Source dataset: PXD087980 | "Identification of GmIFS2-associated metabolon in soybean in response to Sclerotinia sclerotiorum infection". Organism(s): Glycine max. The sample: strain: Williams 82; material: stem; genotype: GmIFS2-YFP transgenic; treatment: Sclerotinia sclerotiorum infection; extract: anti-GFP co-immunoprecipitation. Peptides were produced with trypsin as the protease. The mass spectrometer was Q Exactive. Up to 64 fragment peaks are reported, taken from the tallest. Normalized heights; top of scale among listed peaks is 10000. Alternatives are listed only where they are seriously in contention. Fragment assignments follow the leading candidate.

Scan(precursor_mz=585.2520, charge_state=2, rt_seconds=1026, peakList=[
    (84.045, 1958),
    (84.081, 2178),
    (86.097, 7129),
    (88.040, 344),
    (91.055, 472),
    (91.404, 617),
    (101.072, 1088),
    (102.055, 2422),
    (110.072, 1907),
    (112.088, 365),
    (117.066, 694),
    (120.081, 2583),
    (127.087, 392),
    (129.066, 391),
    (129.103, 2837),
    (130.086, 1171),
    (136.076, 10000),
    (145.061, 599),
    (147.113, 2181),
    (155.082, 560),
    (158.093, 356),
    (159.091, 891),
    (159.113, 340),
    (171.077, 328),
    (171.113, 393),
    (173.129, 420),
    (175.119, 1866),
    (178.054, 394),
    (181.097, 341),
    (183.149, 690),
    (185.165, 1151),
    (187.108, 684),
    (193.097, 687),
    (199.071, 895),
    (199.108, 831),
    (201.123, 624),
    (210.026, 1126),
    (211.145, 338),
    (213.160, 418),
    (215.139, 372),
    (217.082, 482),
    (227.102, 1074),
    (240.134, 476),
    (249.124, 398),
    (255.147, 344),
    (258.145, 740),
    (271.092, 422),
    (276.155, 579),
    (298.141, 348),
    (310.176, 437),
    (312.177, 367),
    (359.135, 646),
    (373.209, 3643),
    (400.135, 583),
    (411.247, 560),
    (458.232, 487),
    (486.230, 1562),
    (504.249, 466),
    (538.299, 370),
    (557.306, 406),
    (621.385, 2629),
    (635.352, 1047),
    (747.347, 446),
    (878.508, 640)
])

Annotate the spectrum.
y1 147.113 | y2 276.155 | y3 373.209 | y4 504.249 | y6 747.347 | b2 145.061 | y1-H2O 129.103 | y1-NH3 130.086 | y2-H2O 258.145 | a2 117.066 | int(DGW) 359.135 | immonium E-H2O 84.045 | immonium K-NH3 84.081 | immonium D 88.040 | immonium E 102.055 | immonium Y 136.076 | immonium W 159.091

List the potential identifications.
SGYDGWMPEK
Reliability: 99%

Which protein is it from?
Embryo-specific protein 3 (LOC100527202, I1MCG6), residues 120 to 129; it is shared, with other genes numbering 1.